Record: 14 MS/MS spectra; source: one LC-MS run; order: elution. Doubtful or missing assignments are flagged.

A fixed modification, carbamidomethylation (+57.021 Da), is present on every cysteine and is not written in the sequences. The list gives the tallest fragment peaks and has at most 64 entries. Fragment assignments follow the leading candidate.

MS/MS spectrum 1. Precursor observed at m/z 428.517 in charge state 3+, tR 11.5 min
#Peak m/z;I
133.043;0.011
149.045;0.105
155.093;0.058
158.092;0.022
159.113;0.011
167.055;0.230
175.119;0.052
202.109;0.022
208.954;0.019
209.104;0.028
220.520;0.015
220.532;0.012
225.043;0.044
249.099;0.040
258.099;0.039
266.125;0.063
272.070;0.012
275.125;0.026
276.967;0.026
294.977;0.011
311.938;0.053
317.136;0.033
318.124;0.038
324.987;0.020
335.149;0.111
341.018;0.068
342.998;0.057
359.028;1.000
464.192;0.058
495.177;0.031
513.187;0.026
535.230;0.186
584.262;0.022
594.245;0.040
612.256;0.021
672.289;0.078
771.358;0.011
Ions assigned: 175.12 is y1 +R, 335.15 is y2 +C, 464.19 is y3 +E, 535.23 is y4 +A, 672.29 is y5 +H, 771.36 is y6 +V, 266.13 is b2 +HQ, 513.19 is b4 +CS, 612.26 is b5 +V, 158.09 is y1-NH3, 317.14 is y2-H2O, 318.12 is y2-NH3, 249.10 is b2-NH3, 495.18 is b4-H2O, 594.25 is b5-H2O, 584.26 is a5, 133.04 is immonium C(cam)
ID: HQCSVHAECR 99%
Modified residues: only the fixed ones
Backbone bonds with an ion: 7 of 9
Neutral mass: 1282.529 Da
Stretches of unproven order: H1-Q2, C3-S4

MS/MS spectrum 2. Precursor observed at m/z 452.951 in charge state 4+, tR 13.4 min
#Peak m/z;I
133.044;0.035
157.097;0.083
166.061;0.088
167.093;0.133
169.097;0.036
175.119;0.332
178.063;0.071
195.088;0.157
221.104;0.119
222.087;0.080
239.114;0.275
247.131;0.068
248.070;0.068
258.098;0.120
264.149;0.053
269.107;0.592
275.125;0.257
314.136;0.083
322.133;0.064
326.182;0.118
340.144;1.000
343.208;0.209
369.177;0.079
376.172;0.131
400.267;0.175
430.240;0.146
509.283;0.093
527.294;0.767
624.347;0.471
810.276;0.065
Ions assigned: 175.12 is y1 +R, 343.21 is y3 +PA, 430.24 is y4 +S, 527.29 is y5 +P, 264.15 is y5++, 624.35 is y6 +P, 239.11 is b2 +TH, 376.17 is b3 +H, 326.18 is y3-NH3, 509.28 is y5-H2O, 221.10 is b2-H2O, 169.10 is int. PA, 247.13 is int. HH-CO, 248.07 is int. SC, 275.13 is int. HH, 133.04 is immonium C(cam)
ID: THHHSCCQHPPSPAR 99%
Modified residues: only the fixed ones
Backbone bonds with an ion: 7 of 14
Neutral mass: 1807.775 Da
Stretches of unproven order: T1-H2, H4-H9, P13-A14

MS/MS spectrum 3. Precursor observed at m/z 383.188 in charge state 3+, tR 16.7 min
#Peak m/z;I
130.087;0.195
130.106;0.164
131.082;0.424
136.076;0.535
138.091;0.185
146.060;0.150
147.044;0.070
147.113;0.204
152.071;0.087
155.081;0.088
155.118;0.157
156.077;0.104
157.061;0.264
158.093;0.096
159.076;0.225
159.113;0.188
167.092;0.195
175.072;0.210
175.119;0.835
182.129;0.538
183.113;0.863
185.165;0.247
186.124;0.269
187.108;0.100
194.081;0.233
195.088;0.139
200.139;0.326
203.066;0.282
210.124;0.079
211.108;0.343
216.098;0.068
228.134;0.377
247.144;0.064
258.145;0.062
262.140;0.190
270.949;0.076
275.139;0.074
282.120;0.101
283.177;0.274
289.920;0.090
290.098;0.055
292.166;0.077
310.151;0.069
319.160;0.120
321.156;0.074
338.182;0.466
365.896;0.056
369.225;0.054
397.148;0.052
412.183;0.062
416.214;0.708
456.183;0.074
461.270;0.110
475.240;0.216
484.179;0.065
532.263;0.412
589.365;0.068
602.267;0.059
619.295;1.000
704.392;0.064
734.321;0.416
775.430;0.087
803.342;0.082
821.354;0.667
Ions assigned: 175.12 is y1 +R, 338.18 is y2 +Y, 475.24 is y3 +H, 532.26 is y4 +G, 619.30 is y5 +S, 310.15 is y5++, 734.32 is y6 +D, 821.35 is y7 +S, 228.13 is b2 +VQ, 158.09 is y1-NH3, 321.16 is y2-NH3, 602.27 is y5-NH3, 803.34 is y7-H2O, 210.12 is b2-H2O, 211.11 is b2-NH3, 200.14 is a2, 159.11 is int. VS-CO, 167.09 is int. GH-CO, 175.07 is int. SD-CO, 187.11 is int. VS, 195.09 is int. GH, 203.07 is int. SD, 282.12 is int. SGH, 290.10 is int. SDS, 397.15 is int. DSGH, 136.08 is immonium Y
ID: VQVSDSGHYR 99%
Modified residues: none
Backbone bonds with an ion: 8 of 9
Neutral mass: 1146.542 Da
Stretches of unproven order: V1-Q2

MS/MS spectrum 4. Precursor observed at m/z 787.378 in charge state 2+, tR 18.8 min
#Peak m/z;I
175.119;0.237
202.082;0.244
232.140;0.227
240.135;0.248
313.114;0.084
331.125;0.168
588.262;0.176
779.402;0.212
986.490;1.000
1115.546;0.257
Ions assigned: 175.12 is y1 +R, 232.14 is y2 +G, 986.49 is y9, 202.08 is b2 +NS, 331.13 is b3 +E, 588.26 is b5 +KE, 313.11 is b3-H2O
ID: NSEKEPETNIAEGR 90%
Modified residues: none
Backbone bonds with an ion: 5 of 13
Neutral mass: 1572.741 Da
Stretches of unproven order: N1-S2, K4-E5, P6-E12

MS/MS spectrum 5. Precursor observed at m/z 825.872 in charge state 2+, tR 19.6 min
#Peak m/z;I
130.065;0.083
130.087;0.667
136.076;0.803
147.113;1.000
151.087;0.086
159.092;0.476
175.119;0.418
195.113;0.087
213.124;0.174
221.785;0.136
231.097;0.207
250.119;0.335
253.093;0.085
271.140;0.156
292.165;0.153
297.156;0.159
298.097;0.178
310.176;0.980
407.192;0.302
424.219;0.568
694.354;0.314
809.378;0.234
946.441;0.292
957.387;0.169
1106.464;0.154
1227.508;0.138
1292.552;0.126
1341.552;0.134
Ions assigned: 147.11 is y1 +K, 310.18 is y2 +Y, 424.22 is y3 +N, 694.35 is y6 +NGV, 809.38 is y7 +D, 946.44 is y8 +H, 1106.46 is y9 +C, 1292.55 is y10 +W, 957.39 is b7, 1227.51 is b10 +NGV, 1341.55 is b11 +N, 130.09 is y1-NH3, 292.17 is y2-H2O, 407.19 is y3-NH3, 213.12 is b2-NH3, 231.10 is int. TE, 253.09 is int. HD, 271.14 is int. NGV, 298.10 is int. CH, 136.08 is immonium Y, 159.09 is immonium W
ID: KTEWCHDNGVNYK 99%
Modified residues: only the fixed ones
Backbone bonds with an ion: 8 of 12
Neutral mass: 1649.729 Da
Stretches of unproven order: K1-E3, N8-V10

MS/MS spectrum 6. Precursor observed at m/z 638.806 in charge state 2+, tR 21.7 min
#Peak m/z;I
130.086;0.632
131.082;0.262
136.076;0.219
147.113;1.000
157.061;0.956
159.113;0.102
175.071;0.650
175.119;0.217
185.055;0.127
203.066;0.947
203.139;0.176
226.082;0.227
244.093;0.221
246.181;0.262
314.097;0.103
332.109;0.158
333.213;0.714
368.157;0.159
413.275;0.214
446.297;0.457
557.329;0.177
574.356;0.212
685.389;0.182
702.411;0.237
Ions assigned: 147.11 is y1 +K, 246.18 is y2 +V, 333.21 is y3 +S, 446.30 is y4 +L, 574.36 is y5 +Q, 702.41 is y6 +Q, 203.07 is b2 +SD, 332.11 is b3 +E, 130.09 is y1-NH3, 557.33 is y5-NH3, 685.39 is y6-NH3, 185.06 is b2-H2O, 314.10 is b3-H2O, 175.07 is a2, 226.08 is int. EN-H2O, 244.09 is int. EN
ID: SDENEQQLSVK 99%
Modified residues: none
Backbone bonds with an ion: 8 of 10
Neutral mass: 1275.597 Da
Stretches of unproven order: S1-D2, N4-E5

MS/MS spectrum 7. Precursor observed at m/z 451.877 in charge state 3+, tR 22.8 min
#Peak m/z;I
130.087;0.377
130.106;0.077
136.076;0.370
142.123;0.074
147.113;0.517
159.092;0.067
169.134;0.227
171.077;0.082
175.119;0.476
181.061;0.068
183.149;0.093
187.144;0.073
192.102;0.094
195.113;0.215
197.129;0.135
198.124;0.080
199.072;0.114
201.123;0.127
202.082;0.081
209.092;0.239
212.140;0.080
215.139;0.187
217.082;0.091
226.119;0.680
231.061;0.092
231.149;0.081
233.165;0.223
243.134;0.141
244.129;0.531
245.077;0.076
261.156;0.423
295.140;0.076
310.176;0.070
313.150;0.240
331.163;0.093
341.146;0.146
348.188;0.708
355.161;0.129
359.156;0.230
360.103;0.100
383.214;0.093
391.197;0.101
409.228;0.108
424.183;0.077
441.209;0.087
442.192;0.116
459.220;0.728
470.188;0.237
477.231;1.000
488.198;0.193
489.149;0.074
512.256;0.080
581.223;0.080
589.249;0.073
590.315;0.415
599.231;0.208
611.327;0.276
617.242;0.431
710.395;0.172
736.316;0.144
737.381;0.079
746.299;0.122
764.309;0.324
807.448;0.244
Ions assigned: 147.11 is y1 +K, 261.16 is y2 +N, 348.19 is y3 +S, 477.23 is y4 +E, 590.32 is y5 +I, 737.38 is y6 +F, 244.13 is b2 +KD, 359.16 is b3 +D, 488.20 is b4 +E, 617.24 is b5 +E, 764.31 is b6 +F, 130.09 is y1-NH3, 459.22 is y4-H2O, 226.12 is b2-H2O, 341.15 is b3-H2O, 171.08 is b3-H2O++, 470.19 is b4-H2O, 599.23 is b5-H2O, 746.30 is b6-H2O, 331.16 is a3, 589.25 is a5, 736.32 is a6, 199.07 is int. ES-H2O, 202.08 is int. SN, 215.14 is int. IE-CO, 217.08 is int. ES, 231.06 is int. DD, 243.13 is int. IE, 245.08 is int. DE, 360.10 is int. DDE, 489.15 is int. DDEE
ID: KDDEEFIESNK 99%
Modified residues: none
Backbone bonds with an ion: 9 of 10
Neutral mass: 1352.609 Da
Stretches of unproven order: K1-D2

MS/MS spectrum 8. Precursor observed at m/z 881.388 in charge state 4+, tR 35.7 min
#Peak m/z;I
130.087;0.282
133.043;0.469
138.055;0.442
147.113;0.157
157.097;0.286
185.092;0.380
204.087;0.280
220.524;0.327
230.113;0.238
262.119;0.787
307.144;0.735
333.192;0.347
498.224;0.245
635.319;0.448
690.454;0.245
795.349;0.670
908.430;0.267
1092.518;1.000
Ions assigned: 147.11 is y1 +K, 307.14 is y2 +C, 635.32 is y6, 795.35 is y7 +C, 908.43 is y8 +I, 1092.52 is y10 +PS, 262.12 is b3 +GGF, 130.09 is y1-NH3, 157.10 is int. PS-CO, 185.09 is int. PS, 230.11 is int. TQ, 133.04 is immonium C(cam)
ID: GGFVM(ox)LSNEKDCKDVDECTTQPSICGTAVCK 60%
Neutral mass: 3521.523 Da

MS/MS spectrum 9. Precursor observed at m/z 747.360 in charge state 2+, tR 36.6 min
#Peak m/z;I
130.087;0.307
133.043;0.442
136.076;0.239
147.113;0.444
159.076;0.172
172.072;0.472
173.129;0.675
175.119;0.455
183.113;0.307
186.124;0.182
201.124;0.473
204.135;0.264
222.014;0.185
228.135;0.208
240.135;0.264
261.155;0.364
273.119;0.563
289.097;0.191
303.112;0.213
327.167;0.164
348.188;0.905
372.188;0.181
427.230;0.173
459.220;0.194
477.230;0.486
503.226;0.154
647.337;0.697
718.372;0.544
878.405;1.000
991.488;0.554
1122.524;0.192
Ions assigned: 147.11 is y1 +K, 204.14 is y2 +G, 261.16 is y3 +G, 348.19 is y4 +S, 477.23 is y5 +E, 647.34 is y7 +GL, 718.37 is y8 +A, 878.41 is y9 +C, 991.49 is y10 +L, 1122.52 is y11 +M, 201.12 is b2 +VT, 372.19 is b4 +GN, 503.23 is b5 +M, 130.09 is y1-NH3, 186.12 is y2-H2O, 459.22 is y5-H2O, 183.11 is b2-H2O, 240.14 is b3-H2O, 173.13 is a2, 159.08 is int. TG, 172.07 is int. GN, 273.12 is int. TGN, 289.10 is int. CAG, 303.11 is int. GNM, 133.04 is immonium C(cam)
ID: VTGNMLCAGLESGGK 99%
Modified residues: only the fixed ones
Backbone bonds with an ion: 11 of 14
Neutral mass: 1492.705 Da
Stretches of unproven order: V1-T2, G3-N4, G9-L10

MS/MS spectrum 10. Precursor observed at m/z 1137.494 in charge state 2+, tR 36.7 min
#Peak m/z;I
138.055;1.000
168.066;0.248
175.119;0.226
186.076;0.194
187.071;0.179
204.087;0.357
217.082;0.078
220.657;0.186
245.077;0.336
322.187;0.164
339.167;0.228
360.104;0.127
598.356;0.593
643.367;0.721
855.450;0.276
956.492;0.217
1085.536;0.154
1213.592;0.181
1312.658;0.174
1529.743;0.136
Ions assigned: 175.12 is y1 +R, 322.19 is y2 +F, 643.37 is y5 +HAI, 855.45 is y7 +PD, 956.49 is y8 +T, 1085.54 is y9 +E, 1213.59 is y10 +Q, 1312.66 is y11 +V, 187.07 is b2 +GE, 360.10 is int. DED
ID: GEDEDEASEVQETPDHAIFR 90%
Modified residues: none
Backbone bonds with an ion: 9 of 19
Neutral mass: 2272.973 Da
Stretches of unproven order: G1-E2, D3-E9, P14-D15, H16-I18

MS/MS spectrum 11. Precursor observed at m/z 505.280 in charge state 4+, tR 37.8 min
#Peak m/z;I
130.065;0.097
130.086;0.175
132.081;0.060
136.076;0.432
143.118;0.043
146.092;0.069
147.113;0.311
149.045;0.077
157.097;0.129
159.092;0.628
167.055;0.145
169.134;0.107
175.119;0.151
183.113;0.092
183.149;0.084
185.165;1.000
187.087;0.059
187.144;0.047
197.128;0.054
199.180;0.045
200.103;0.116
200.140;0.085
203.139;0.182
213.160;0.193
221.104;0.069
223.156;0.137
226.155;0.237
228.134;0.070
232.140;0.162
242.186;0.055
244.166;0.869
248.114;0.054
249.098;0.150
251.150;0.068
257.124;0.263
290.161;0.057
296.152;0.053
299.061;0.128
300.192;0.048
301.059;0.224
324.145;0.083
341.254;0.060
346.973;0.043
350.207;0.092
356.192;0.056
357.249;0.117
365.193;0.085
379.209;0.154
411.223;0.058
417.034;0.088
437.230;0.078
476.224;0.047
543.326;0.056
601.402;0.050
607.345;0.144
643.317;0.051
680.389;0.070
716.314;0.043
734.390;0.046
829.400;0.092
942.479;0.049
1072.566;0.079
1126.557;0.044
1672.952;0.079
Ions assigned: 147.11 is y1 +K, 244.17 is y2 +P, 357.25 is y3 +L, 543.33 is y4 +W, 680.39 is y5 +H, 1072.57 is y8 +TYQ, 213.16 is b2 +IV, 130.09 is y1-NH3, 226.16 is y2-H2O, 185.17 is a2, 242.19 is a3, 157.10 is int. VG, 200.10 is int. AQ, 200.14 is int. QV-CO, 223.16 is int. HI-CO, 228.13 is int. QV, 251.15 is int. HI, 257.12 is int. GAQ, 296.15 is int. HW-CO, 324.15 is int. HW, 356.19 is int. QVQ, 365.19 is int. VQH, 379.21 is int. QHI, 437.23 is int. HWL, 136.08 is immonium Y, 159.09 is immonium W
ID: IVGAQVQHITYQHWLPK 90%
Modified residues: none
Backbone bonds with an ion: 7 of 16
Neutral mass: 2017.091 Da
Stretches of unproven order: I1-V2, G3-I9, T10-Q12

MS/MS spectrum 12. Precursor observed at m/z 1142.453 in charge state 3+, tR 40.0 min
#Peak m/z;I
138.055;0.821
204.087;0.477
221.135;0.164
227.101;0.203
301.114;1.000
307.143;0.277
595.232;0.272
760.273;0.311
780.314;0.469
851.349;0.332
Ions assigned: 307.14 is y2 +CK, 595.23 is y4 +CQ, 780.31 is y6 +GQ, 851.35 is y7 +A, 301.11 is b3 +DGQ, 227.10 is int. PE
ID: DGQMPEPIGCGCDPQGSISNQCDAAGQCQCK 60%
Neutral mass: 3424.337 Da

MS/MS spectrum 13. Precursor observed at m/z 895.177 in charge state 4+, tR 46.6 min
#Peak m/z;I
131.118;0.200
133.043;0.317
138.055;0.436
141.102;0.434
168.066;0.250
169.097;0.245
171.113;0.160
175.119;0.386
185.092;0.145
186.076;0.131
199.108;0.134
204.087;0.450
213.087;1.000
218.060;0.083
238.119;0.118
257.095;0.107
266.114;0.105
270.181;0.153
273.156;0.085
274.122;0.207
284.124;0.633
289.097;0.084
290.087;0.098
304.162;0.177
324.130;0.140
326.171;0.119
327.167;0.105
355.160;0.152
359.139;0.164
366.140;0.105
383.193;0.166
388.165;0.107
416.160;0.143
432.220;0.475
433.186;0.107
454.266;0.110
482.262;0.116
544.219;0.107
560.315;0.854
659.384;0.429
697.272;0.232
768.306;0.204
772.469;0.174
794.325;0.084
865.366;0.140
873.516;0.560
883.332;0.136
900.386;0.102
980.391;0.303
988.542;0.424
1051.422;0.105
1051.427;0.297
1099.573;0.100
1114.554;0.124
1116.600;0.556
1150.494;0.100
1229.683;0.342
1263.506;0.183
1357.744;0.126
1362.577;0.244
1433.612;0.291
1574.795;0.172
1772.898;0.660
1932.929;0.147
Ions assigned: 175.12 is y1 +R, 304.16 is y2 +E, 432.22 is y3 +Q, 560.32 is y4 +K, 659.38 is y5 +V, 772.47 is y6 +L, 873.52 is y7 +T, 988.54 is y8 +D, 1116.60 is y9 +Q, 1229.68 is y10 +L, 1357.74 is y11 +Q, 1574.80 is y13 +GC, 1772.90 is y15 +PT, 1932.93 is y16 +C, 169.10 is b2 +AP, 284.12 is b3 +D, 355.16 is b4 +A, 865.37 is b9, 433.19 is b9++, 1051.43 is b11 +AD, 1263.51 is b13 +PD, 1433.61 is b15 +LG, 1099.57 is y9-NH3, 266.11 is b3-H2O, 141.10 is a2, 327.17 is a4, 171.11 is int. LG, 185.09 is int. PD-CO, 199.11 is int. PT, 213.09 is int. PD, 218.06 is int. GC, 270.18 is int. LGV, 274.12 is int. LC, 289.10 is int. CQ, 324.13 is int. HAD, 326.17 is int. PDL, 359.14 is int. CPT, 383.19 is int. PDLG, 416.16 is int. CPTG, 482.26 is int. PDLGV, 544.22 is int. PTGCQ, 133.04 is immonium C(cam)
ID: APDAGGCVHADPDLGVLCPTGCQLQDTLVKQER 99%
Modified residues: only the fixed ones
Backbone bonds with an ion: 21 of 32
Neutral mass: 3576.679 Da
Stretches of unproven order: A1-P2, G5-H9, A10-D11, P12-D13, L14-G15, V16-L17, P19-T20, G21-C22

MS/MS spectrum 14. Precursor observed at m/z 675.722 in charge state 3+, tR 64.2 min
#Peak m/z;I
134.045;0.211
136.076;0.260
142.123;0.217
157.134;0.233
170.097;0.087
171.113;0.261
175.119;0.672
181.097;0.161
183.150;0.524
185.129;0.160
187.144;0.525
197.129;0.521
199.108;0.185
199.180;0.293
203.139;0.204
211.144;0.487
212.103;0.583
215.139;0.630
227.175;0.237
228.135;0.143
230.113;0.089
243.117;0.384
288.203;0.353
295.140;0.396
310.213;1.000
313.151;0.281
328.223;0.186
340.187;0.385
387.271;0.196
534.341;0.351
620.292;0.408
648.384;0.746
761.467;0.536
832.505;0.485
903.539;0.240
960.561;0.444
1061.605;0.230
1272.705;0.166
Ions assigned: 175.12 is y1 +R, 288.20 is y2 +L, 387.27 is y3 +V, 534.34 is y4 +F, 648.38 is y5 +N, 761.47 is y6 +L, 832.51 is y7 +A, 903.54 is y8 +A, 960.56 is y9 +G, 1061.61 is y10 +T, 1272.71 is y12 +PN, 215.14 is b2 +LT, 328.22 is b3 +L, 197.13 is b2-H2O, 310.21 is b3-H2O, 187.14 is a2, 157.13 is int. AL-CO, 171.11 is int. LG, 181.10 is int. PT-H2O, 185.13 is int. AL, 199.11 is int. PT, 199.18 is int. LL-CO, 212.10 is int. PN, 227.18 is int. LL, 228.14 is int. LN, 230.11 is int. TGA, 295.14 is int. TPN-H2O, 313.15 is int. TPN
ID: LTLLGGPTPNTGAALNFVLR 99%
Modified residues: none
Backbone bonds with an ion: 13 of 19
Neutral mass: 2024.144 Da
Stretches of unproven order: L1-T2, L4-T8, P9-N10

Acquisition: The specimen is from Equus caballus. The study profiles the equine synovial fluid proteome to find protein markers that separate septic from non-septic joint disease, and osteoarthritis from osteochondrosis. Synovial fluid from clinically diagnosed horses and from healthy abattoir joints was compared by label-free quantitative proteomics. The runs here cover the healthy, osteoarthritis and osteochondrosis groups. The sample: material: synovial fluid; health: osteoarthritis; extract: ProteoMiner low-abundance protein enrichment, on-bead tryptic digest. The protease used was trypsin. Analysis was carried out on Q Exactive.